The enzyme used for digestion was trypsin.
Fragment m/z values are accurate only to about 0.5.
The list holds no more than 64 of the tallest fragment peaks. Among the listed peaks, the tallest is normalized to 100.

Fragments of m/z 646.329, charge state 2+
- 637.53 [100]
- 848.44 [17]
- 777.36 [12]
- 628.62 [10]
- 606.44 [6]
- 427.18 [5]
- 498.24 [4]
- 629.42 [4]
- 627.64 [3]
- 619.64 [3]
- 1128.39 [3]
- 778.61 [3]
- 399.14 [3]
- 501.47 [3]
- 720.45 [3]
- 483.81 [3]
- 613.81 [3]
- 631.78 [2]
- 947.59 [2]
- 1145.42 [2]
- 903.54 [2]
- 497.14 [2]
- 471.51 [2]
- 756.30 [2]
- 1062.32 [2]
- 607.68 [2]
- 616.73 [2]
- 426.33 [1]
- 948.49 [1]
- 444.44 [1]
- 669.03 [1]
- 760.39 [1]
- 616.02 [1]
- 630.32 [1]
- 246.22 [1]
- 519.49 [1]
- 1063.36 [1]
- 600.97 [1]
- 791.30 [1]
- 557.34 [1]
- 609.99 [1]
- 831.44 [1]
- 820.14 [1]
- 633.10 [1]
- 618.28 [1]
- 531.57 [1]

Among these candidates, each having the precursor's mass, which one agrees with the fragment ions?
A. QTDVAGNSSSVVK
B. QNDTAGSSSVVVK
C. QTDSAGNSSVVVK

A fits best.

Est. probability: 0.99
Ion assignments: 427.18 b(4)-NH3, 498.24 b(5)-NH3, 501.47 y(5)-H2O, 606.44 y(6), 637.53 precursor-H2O^2, 720.45 y(7), 777.36 y(8), 848.44 y(9), 1128.39 b(12)-NH3